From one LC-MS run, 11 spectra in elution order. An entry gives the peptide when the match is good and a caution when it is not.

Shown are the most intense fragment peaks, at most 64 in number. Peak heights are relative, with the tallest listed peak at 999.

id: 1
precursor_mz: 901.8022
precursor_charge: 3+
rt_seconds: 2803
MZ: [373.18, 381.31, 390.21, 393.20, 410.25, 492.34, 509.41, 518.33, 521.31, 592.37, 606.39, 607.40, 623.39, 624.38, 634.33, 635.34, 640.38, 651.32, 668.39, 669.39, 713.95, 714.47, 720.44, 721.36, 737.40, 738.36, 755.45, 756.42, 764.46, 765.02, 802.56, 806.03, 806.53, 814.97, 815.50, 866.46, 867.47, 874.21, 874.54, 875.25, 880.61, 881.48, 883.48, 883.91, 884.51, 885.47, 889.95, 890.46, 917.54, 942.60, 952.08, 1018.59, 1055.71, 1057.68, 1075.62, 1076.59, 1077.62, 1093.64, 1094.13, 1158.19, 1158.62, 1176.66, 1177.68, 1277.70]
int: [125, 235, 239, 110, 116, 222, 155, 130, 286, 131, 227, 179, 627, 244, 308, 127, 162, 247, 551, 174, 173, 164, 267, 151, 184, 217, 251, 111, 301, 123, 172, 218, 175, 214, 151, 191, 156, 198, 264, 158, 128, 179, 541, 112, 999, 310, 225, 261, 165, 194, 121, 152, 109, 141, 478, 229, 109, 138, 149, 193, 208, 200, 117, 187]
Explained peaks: y4 at 518.33, b8(2+) at 592.37, b11(2+) at 713.95, b12(2+) at 764.46, y7 at 802.56, b13(2+) at 814.97, y17(2+) at 881.48, y8 at 917.54, b6 or b16-18(2+) at 942.60, y9 at 1018.59, b7 at 1055.71, y10 at 1075.62, y10 iso1 at 1076.59, b19(2+) at 1093.64, b20(2+) at 1158.19, y11 at 1176.66, y11 iso1 at 1177.68, y12 at 1277.70
Call: DQK[TMT6plex]DLILQGDATTGTDGNLELTR (confidence 0.99)
Chemical formula: C110[13C]4H192N31[15N]O43; Cleavages seen: 11 of 22; Precursor neutral mass: 2702.385 Da; Order not shown by the fragments: D1-I6, G9-A11, G17-L19, L21-R23

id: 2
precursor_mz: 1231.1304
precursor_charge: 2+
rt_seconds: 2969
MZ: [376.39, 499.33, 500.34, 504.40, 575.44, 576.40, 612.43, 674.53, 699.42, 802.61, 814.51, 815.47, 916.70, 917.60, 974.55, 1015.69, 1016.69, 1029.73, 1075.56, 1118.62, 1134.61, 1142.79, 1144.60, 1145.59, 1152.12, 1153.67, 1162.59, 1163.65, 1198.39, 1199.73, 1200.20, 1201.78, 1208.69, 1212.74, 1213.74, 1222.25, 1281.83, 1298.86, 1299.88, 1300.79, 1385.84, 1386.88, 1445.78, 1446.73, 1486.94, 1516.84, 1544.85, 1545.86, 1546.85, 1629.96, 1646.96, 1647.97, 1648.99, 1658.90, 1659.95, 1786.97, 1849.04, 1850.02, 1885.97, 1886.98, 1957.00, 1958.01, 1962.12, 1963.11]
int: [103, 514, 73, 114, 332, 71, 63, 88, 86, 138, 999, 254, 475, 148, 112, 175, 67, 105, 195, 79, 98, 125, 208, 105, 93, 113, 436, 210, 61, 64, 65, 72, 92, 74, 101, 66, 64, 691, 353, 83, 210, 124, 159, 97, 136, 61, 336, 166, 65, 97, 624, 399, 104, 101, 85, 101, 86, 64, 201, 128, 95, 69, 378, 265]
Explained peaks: y1 at 376.39, b3 at 499.33, b3 iso1 at 500.34, y2 at 504.40, y3 at 575.44, y3 iso1 at 576.40, b4 at 612.43, y4 at 674.53, b5 at 699.42, y5 at 802.61, b6 at 814.51, b6 iso1 at 815.47, y6 at 916.70, y6 iso1 at 917.60, b7 at 974.55, y7 at 1015.69, y7 iso1 at 1016.69, b8 at 1075.56, a9 at 1134.61, b9-18 at 1144.60, b9 at 1162.59, b9 iso1 at 1163.65, y8 at 1201.78, y9-17 at 1281.83, y9 at 1298.86, y9 iso1 at 1299.88, y10 at 1385.84, y10 iso1 at 1386.88, b11 at 1445.78, b11 iso1 at 1446.73, y11 at 1486.94, a12 at 1516.84, b12 at 1544.85, b12 iso1 at 1545.86, y12-17 at 1629.96, y12 at 1646.96, y12 iso1 at 1647.97, b13 at 1658.90, b13 iso1 at 1659.95, b14 at 1786.97, y14 at 1849.04, y14 iso1 at 1850.02, b15 at 1885.97, b15 iso1 at 1886.98, b16 at 1957.00, b16 iso1 at 1958.01, y15 at 1962.12, y15 iso1 at 1963.11
Call: [TMT6plex]-GPDLSN[Deamidated]C[Carbamidomethyl]TSPWVNQVAQK[TMT6plex] via the M+1 peak (confidence 0.90)
Chemical formula: C101[13C]8H172N26[15N]2O34S; Cleavages seen: 15 of 17; Precursor neutral mass: 2460.246 Da (M+1 peak); Order not shown by the fragments: G1-D3

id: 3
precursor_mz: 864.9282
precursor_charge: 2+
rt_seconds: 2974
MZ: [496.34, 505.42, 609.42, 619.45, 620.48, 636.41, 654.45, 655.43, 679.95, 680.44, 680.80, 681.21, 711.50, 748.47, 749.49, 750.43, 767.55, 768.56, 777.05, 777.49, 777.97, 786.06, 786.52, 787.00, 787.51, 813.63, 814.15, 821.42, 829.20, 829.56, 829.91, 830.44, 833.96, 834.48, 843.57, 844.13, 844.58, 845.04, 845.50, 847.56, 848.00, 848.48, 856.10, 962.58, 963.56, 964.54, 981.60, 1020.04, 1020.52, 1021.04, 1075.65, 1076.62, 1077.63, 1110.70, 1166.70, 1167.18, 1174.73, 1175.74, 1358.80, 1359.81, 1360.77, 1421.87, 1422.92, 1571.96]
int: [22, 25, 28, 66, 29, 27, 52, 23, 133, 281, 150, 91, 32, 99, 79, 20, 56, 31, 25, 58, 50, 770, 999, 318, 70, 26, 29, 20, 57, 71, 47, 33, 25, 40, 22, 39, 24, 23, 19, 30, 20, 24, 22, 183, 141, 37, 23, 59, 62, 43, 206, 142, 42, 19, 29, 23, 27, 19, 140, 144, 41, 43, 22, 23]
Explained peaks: y4 at 505.42, y5 at 619.45, y5 iso1 at 620.48, b7-18 at 636.41, b7 at 654.45, b7 iso1 at 655.43, y12(2+) at 679.95, y6 at 748.47, b8 at 767.55, b8 iso1 at 768.56, y14(2+) at 786.06, y7-18 at 843.57, y7-17 at 844.58, parent-18(2+) at 856.10, y8 at 962.58, y8 iso1 at 963.56, b10 at 981.60, y9 at 1075.65, y9 iso1 at 1076.62, b11 at 1110.70, y10 at 1174.73, y10 iso1 at 1175.74, y12 at 1358.80, y12 iso1 at 1359.81
Call: SAPDPSVITLENSWGR (confidence 0.99)
Chemical formula: C75H117N21O26; Cleavages seen: 8 of 15; Precursor neutral mass: 1727.842 Da; Order not shown by the fragments: S1-A2, P3-D4, P5-S6, T9-L10, S13-R16

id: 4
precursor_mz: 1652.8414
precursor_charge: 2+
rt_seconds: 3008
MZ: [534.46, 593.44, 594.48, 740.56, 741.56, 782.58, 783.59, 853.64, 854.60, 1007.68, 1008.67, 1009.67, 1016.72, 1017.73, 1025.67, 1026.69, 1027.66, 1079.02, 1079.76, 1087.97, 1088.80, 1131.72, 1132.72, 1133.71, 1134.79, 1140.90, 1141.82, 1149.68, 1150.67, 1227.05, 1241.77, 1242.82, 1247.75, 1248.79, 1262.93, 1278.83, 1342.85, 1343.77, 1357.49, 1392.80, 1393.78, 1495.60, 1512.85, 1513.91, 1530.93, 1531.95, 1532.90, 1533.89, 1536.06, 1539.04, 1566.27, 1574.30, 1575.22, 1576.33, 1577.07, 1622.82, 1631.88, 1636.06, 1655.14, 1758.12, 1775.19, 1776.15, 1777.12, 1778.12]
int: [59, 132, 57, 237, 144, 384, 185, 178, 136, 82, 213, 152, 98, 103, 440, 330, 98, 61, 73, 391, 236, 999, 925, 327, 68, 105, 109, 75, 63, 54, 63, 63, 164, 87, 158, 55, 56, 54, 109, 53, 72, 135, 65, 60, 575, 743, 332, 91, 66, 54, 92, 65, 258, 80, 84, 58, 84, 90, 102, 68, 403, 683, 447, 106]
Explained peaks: y3 at 534.46, b3 at 593.44, b3 iso1 at 594.48, b4 at 740.56, b4 iso1 at 741.56, y5 at 782.58, y5 iso1 at 783.59, b5 at 853.64, y7-18 at 1007.68, y7-17 at 1008.67, y7-17 iso1 at 1009.67, b6 at 1016.72, y7 at 1025.67, y7 iso1 at 1026.69, y16(2+) at 1087.97, b7 at 1131.72, y9 at 1241.77, y10 at 1342.85, y10 iso1 at 1343.77, y12-18 at 1512.85, y12 at 1530.93, b11-17 at 1758.12, b11 at 1775.19
Call: [TMT6plex]-SYIFIYDGNK[TMT6plex]N[Deamidated]STTTDQN[Deamidated]FTSAK[TMT6plex] (confidence 0.90) or [TMT6plex]-SYIFIYDGNK[TMT6plex]N[Deamidated]STTTDQ[Deamidated]NFTSAK[TMT6plex] (confidence 0.05)
These differ only in where the modification sits.
Chemical formula: C139[13C]12H229N30[15N]3O49; Cleavages seen: 11 of 22; Precursor neutral mass: 3303.668 Da; Order not shown by the fragments: S1-I3, G8-N11, S12-T13, T15-D16, Q17-N18, F19-T20, S21-K23

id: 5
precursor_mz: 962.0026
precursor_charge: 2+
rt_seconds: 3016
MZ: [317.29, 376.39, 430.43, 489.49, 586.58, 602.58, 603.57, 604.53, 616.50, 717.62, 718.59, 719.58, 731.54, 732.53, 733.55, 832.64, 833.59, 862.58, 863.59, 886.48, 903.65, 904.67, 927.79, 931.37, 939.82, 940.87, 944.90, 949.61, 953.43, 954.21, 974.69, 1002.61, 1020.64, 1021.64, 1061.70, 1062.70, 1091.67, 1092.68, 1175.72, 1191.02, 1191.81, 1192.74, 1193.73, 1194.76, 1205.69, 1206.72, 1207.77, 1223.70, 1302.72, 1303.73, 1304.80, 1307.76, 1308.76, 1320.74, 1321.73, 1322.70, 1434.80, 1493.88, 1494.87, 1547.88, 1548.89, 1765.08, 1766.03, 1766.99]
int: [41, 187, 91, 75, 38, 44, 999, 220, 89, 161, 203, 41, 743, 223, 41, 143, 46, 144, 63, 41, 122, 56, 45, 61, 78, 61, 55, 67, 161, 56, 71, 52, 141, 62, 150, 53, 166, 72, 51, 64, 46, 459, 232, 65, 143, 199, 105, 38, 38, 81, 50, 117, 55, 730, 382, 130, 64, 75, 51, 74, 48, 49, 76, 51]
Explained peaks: b1 at 317.29, y1 at 376.39, b2 at 430.43, y2 at 489.49, y3-17 at 586.58, y3 at 603.57, y3 iso1 at 604.53, b3 at 616.50, y4 at 718.59, y4 iso1 at 719.58, b4 at 731.54, b4 iso1 at 732.53, y5 at 832.64, y5 iso1 at 833.59, b5 at 862.58, b5 iso1 at 863.59, y6 at 903.65, y6 iso1 at 904.67, b6 at 949.61, parent-18(2+) at 953.43, y7 at 974.69, b7-18 at 1002.61, b7 at 1020.64, b7 iso1 at 1021.64, y8 at 1061.70, y8 iso1 at 1062.70, b8 at 1091.67, b8 iso1 at 1092.68, y9-17 at 1175.72, y9 at 1192.74, y9 iso1 at 1193.73, b9 at 1205.69, b10-18 at 1302.72, b10-17 at 1303.73, b10-17 iso1 at 1304.80, y10 at 1307.76, y10 iso1 at 1308.76, b10 at 1320.74, b10 iso1 at 1321.73, b11 at 1434.80, y11 at 1493.88, y11 iso1 at 1494.87, b12 at 1547.88, b12 iso1 at 1548.89
Call: [TMT6plex]-SLWN[Deamidated]MSAANN[Deamidated]NIK[TMT6plex] (confidence 0.90) or [TMT6plex]-SLWN[Deamidated]MSAANNN[Deamidated]IK[TMT6plex] (confidence 0.05)
These differ only in where the modification sits.
Chemical formula: C78[13C]8H137N19[15N]2O26S; Cleavages seen: 12 of 12; Precursor neutral mass: 1921.991 Da; Order not shown by the fragments: none

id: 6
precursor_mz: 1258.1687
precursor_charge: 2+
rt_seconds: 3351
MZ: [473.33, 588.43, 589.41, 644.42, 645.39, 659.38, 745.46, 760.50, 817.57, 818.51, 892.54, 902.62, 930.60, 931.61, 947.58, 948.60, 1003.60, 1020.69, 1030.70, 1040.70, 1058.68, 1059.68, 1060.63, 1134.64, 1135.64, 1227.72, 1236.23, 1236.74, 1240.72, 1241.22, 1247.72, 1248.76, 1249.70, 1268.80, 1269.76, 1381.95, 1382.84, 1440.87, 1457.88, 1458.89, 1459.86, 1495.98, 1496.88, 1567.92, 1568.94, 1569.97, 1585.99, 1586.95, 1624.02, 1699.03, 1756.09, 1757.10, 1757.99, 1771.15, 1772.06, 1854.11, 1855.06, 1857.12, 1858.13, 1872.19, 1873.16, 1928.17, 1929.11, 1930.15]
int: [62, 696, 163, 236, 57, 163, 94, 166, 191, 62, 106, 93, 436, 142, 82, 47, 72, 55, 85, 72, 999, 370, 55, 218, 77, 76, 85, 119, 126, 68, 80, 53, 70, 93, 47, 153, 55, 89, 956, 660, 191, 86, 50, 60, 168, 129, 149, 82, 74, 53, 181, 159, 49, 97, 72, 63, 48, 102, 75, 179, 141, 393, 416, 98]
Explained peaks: b3 at 473.33, b4 at 588.43, b4 iso1 at 589.41, y6 at 644.42, y6 iso1 at 645.39, b5 at 659.38, y7 at 745.46, b6 at 760.50, b7 at 817.57, b7 iso1 at 818.51, y8 at 892.54, a8 at 902.62, b8 at 930.60, b8 iso1 at 931.61, y9-17 at 1003.60, y9 at 1020.69, a9 at 1030.70, b9-18 at 1040.70, b9 at 1058.68, b9 iso1 at 1059.68, y10 at 1134.64, y10 iso1 at 1135.64, y11 at 1247.72, y11 iso1 at 1248.76, b11 at 1268.80, b11 iso1 at 1269.76, b12 at 1381.95, b12 iso1 at 1382.84, y13-17 at 1440.87, y13 at 1457.88, y13 iso1 at 1458.89, b13 at 1495.98, b13 iso1 at 1496.88, y14-18 at 1567.92, y14-17 at 1568.94, y14-17 iso1 at 1569.97, y14 at 1585.99, y14 iso1 at 1586.95, b14 at 1624.02, y15 at 1699.03, y16 at 1756.09, y16 iso1 at 1757.10, b15 at 1771.15, b15 iso1 at 1772.06, b16-18 at 1854.11, y17 at 1857.12, y17 iso1 at 1858.13, b16 at 1872.19, b16 iso1 at 1873.16, y18 at 1928.17, y18 iso1 at 1929.11
Call: [TMT6plex]-TAADATGLQPILNQFTPAN[Deamidated]VSR (confidence 0.90)
Chemical formula: C107[13C]4H180N29[15N]O36; Cleavages seen: 13 of 21; Precursor neutral mass: 2514.323 Da; Order not shown by the fragments: T1-A3, P10-I11, P17-R22

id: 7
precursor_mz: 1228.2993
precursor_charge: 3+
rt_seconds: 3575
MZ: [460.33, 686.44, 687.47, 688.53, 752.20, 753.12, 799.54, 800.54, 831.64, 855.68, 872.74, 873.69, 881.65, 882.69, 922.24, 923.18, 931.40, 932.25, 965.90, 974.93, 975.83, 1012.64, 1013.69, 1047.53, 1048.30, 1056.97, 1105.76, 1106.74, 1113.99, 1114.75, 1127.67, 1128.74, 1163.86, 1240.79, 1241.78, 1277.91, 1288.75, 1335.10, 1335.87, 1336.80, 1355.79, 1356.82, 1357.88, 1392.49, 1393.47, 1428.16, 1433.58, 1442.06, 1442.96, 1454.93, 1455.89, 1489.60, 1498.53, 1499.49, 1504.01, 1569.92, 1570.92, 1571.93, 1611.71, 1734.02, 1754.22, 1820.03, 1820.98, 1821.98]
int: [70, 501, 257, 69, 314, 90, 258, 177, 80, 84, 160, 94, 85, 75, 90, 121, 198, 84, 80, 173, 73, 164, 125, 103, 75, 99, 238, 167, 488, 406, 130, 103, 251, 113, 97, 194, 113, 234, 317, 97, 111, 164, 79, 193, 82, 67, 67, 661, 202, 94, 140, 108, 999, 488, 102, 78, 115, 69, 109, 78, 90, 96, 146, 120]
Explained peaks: y3 at 460.33, y5 at 686.44, y5 iso1 at 687.47, b12(2+) at 752.20, y6 at 799.54, b14(2+) at 831.64, b6 at 855.68, b16(2+) at 931.40, b17-18(2+) at 965.90, b17(2+) at 974.93, y8 at 1012.64, y8 iso1 at 1013.69, b18-18(2+) at 1047.53, b18(2+) at 1056.97, b8 at 1105.76, b8 iso1 at 1106.74, b19(2+) at 1113.99, y9 at 1127.67, y9 iso1 at 1128.74, b20(2+) at 1163.86, y10 at 1240.79, y10 iso1 at 1241.78, b22(2+) at 1277.91, y23(2+) at 1288.75, b23(2+) at 1335.10, y11 at 1355.79, b24(2+) at 1392.49, b25(2+) at 1442.06, y12 at 1454.93, b26-18(2+) at 1489.60, b26(2+) at 1498.53, b12 or y27-18(2+) at 1504.01, y13 at 1569.92, b28(2+) at 1611.71, b30(2+) at 1754.22, y15 at 1820.03
Call: [TMT6plex]-RLSAVVSYPN[Deamidated]ADSATVSYDVDLDNVLPEWVR via the M+2 peak (confidence 0.90)
Chemical formula: C161[13C]4H255N40[15N]O54; Cleavages seen: 17 of 30; Precursor neutral mass: 3681.876 Da (M+2 peak); Order not shown by the fragments: R1-V6, S7-Y8, P9-D12, S13-A14, T15-V16, P27-E28, W29-V30

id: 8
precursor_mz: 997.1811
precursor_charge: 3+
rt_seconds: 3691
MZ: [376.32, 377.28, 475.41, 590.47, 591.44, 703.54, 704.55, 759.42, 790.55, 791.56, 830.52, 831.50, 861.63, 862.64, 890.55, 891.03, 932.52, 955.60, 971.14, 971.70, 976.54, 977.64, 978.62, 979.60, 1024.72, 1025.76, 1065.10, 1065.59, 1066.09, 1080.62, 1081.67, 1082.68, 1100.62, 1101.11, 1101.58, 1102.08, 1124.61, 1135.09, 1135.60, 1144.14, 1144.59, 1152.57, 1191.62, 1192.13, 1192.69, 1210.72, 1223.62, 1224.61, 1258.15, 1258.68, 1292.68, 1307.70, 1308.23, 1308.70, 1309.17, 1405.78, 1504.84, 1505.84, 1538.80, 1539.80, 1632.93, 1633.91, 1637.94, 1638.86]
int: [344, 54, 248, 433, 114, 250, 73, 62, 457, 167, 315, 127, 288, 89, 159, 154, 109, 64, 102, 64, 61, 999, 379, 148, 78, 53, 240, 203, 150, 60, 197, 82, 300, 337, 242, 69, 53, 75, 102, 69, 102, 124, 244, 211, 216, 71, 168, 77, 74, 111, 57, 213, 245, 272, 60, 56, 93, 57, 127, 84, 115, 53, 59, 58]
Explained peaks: y1 at 376.32, y1 iso1 at 377.28, y2 at 475.41, y3 at 590.47, y3 iso1 at 591.44, y4 at 703.54, y4 iso1 at 704.55, b5 at 759.42, y5 at 790.55, y5 iso1 at 791.56, b6 at 830.52, b6 iso1 at 831.50, y6 at 861.63, y6 iso1 at 862.64, b14(2+) at 890.55, b7 at 977.64, b7 iso1 at 978.62, y7 at 1024.72, y7 iso1 at 1025.76, b17(2+) at 1065.10, y17(2+) at 1080.62, y8 at 1081.67, y8 iso1 at 1082.68, b18(2+) at 1100.62, b19-18(2+) at 1135.09, b19(2+) at 1144.14, b20-18(2+) at 1191.62, y9 at 1210.72, b21(2+) at 1258.15, b22(2+) at 1307.70, b12 at 1504.84, b12 iso1 at 1505.84, b13 at 1632.93, b13 iso1 at 1633.91
Call: [TMT6plex]-LGC[Carbamidomethyl]QAAFPN[Deamidated]TTLQFEGYASLDVK[TMT6plex] (confidence 0.80) or [TMT6plex]-LGC[Carbamidomethyl]QAAFPNTTLQ[Deamidated]FEGYASLDVK[TMT6plex] (confidence 0.10)
These differ only in where the modification sits.
Precursor neutral mass: 2988.521 Da

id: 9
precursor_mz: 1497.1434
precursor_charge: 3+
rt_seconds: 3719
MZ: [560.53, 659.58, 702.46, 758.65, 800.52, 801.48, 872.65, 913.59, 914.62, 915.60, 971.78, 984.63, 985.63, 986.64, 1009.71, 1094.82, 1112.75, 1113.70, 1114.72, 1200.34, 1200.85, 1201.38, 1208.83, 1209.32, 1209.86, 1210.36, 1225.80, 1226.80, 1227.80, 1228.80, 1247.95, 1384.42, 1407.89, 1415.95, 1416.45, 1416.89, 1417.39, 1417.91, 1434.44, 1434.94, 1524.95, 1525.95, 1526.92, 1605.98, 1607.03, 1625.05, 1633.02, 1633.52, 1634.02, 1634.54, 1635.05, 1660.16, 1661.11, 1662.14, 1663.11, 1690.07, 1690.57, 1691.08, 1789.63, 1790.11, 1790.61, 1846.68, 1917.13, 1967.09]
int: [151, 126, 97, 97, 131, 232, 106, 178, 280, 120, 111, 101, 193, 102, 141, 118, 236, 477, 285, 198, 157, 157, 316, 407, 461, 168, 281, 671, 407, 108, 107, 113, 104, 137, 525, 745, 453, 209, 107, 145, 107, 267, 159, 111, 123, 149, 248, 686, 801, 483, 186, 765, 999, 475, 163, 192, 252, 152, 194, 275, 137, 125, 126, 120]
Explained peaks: y3 at 560.53, y4 at 659.58, y5 at 758.65, b6 at 800.52, y6 at 872.65, b7 at 913.59, y7 at 971.78, b8 at 984.63, b9 at 1112.75, y18(2+) at 1208.83, b10 at 1225.80, y9 at 1247.95, b23(2+) at 1415.95, b13 at 1524.95, b14-18 at 1605.98, b14-17 at 1607.03, y26(2+) at 1633.02, y13 at 1660.16
Call: [TMT6plex]-NNEGGVIAQLPSDVTSFN[Deamidated]QTGLK[TMT6plex]PGEEYIVNVVALK[TMT6plex] (confidence 0.30) or [TMT6plex]-NN[Deamidated]EGGVIAQLPSDVTSFNQTGLK[TMT6plex]PGEEYIVNVVALK[TMT6plex] (confidence 0.25) or [TMT6plex]-N[Deamidated]NEGGVIAQLPSDVTSFNQTGLK[TMT6plex]PGEEYIVNVVALK[TMT6plex] (confidence 0.20)
These differ only in where the modification sits.
Precursor neutral mass: 4488.408 Da

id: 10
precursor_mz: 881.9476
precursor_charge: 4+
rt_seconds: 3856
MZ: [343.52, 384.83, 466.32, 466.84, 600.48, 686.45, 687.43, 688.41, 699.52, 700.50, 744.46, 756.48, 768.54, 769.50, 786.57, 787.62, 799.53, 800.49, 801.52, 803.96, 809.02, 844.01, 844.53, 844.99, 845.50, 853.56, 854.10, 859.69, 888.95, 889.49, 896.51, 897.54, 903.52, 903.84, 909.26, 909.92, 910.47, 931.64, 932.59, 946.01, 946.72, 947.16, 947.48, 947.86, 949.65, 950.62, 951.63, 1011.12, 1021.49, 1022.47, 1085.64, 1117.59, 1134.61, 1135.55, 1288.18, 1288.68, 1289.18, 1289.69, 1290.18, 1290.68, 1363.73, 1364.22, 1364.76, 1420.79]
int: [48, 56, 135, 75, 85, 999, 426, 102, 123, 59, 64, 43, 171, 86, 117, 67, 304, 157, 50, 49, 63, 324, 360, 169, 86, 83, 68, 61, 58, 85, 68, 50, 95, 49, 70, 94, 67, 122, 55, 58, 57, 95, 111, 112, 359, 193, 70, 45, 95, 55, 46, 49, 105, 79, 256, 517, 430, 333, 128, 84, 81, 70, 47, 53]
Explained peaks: b4 at 600.48, y5 at 686.45, y5 iso1 at 687.43, b5 at 699.52, b5 iso1 at 700.50, b6-18 at 768.54, b6-18 iso1 at 769.50, b6 at 786.57, b6 iso1 at 787.62, y6 at 799.53, y6 iso1 at 800.49, b15-18(2+) at 844.53, b15(2+) at 853.56, b7-18 at 931.64, b7-18 iso1 at 932.59, b7 at 949.65, b7 iso1 at 950.62, b19(2+) at 1085.64, y23(2+) at 1288.68, b24(2+) at 1363.73
Call: [TMT6plex]-LSAVVSYPN[Deamidated]ADSATVSYDVDLDNVLPEWVR (confidence 0.50) or [TMT6plex]-LSAVVSYPNADSATVSYDVDLDNVLPEWVR via the M+1 peak (confidence 0.40)
A deamidated peptide is hard to tell from a heavier isotope of the unmodified one.
Precursor neutral mass: 3523.761 Da

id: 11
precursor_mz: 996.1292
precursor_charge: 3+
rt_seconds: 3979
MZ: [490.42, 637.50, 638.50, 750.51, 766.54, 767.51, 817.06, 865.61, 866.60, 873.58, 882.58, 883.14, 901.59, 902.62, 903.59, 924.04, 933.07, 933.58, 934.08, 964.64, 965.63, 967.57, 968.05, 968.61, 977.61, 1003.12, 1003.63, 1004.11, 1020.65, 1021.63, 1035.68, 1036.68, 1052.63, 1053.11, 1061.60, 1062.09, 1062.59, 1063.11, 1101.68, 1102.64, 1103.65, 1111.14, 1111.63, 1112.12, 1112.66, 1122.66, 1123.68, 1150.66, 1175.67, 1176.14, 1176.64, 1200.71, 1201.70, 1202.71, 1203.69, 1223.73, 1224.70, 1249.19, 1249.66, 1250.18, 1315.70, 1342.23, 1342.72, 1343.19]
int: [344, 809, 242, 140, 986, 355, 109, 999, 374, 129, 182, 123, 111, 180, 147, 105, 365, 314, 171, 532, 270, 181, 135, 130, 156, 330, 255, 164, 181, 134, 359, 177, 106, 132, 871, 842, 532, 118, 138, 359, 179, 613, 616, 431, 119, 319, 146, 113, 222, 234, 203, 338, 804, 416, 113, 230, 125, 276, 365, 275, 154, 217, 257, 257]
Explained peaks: y3 at 490.42, y4 at 637.50, y4 iso1 at 638.50, b11-18(2+) at 750.51, y5 at 766.54, y5 iso1 at 767.51, b12(2+) at 817.06, y6 at 865.61, y6 iso1 at 866.60, b13-18(2+) at 873.58, b13(2+) at 882.58, b5 at 902.62, b14-18(2+) at 924.04, b14(2+) at 933.07, y7 at 964.64, y7 iso1 at 965.63, b15-18(2+) at 967.57, b16-18(2+) at 1003.12, y8 at 1035.68, y8 iso1 at 1036.68, b17-18(2+) at 1052.63, b17(2+) at 1061.60, b7 at 1102.64, b7 iso1 at 1103.65, b18(2+) at 1111.14, y9 at 1122.66, y9 iso1 at 1123.68, b19(2+) at 1175.67, b8 at 1201.70, b8 iso1 at 1202.71, y10 at 1223.73, y10 iso1 at 1224.70, b20(2+) at 1249.19, b9 at 1315.70, b21(2+) at 1342.23
Call: [TMT6plex]-C[Carbamidomethyl]FSN[Deamidated]YSLVNTTN[Deamidated]MTSAVVEFWER (confidence 0.50) or [TMT6plex]-C[Carbamidomethyl]FSNYSLVN[Deamidated]TTN[Deamidated]MTSAVVEFWER (confidence 0.30) or [TMT6plex]-C[Carbamidomethyl]FSN[Deamidated]YSLVN[Deamidated]TTNMTSAVVEFWER (confidence 0.15)
These differ only in where the modification sits.
Precursor neutral mass: 2985.366 Da

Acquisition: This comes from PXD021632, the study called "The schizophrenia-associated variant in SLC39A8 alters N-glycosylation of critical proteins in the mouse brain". Sample details: organism: Mus musculus; material: cerebral cortex; time: adult; extract: N-glycopeptides (HILIC and multi-lectin enrichment, PNGase F deglycosylated); fraction: 11. Proteins were proteolysed with trypsin. Instrument and fragmentation method: Orbitrap Fusion Lumos, CID. Fragment masses are of low resolution, good to about 0.5 m/z.